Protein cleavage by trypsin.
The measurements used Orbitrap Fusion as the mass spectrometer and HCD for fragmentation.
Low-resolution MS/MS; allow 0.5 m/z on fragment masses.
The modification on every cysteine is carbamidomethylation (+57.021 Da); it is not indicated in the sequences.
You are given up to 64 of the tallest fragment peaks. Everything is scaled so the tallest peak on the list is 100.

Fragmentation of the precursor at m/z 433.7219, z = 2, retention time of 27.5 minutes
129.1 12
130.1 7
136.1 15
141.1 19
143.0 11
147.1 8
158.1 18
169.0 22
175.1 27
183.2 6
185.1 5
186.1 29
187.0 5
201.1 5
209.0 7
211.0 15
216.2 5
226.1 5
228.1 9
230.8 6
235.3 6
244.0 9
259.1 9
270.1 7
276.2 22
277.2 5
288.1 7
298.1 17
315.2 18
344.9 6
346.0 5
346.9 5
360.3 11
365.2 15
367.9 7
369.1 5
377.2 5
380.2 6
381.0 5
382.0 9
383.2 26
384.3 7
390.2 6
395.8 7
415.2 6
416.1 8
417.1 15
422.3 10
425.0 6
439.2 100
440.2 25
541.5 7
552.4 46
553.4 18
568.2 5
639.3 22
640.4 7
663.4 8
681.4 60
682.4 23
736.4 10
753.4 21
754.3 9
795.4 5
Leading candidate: ANELYTR, probability 99%
Mods: none; Formula: C37H59N11O13; Monoisotopic mass: 865.4294 Da; Mass error: -0.2 ppm; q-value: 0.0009; Observed mass: 865.429 Da; Order not shown by the fragments: none
Assignments:
136.1  imm. Y
158.1  a2 or y1-17
169.0  b2-17
175.1  y1
186.1  b2
259.1  y2-17
276.2  y2
298.1  b3-17
315.2  b3
422.3  y3-17
439.2  y3
440.2  y3 isotope
552.4  y4
553.4  y4 isotope
663.4  y5-18
681.4  y5
682.4  y5 isotope
795.4  y6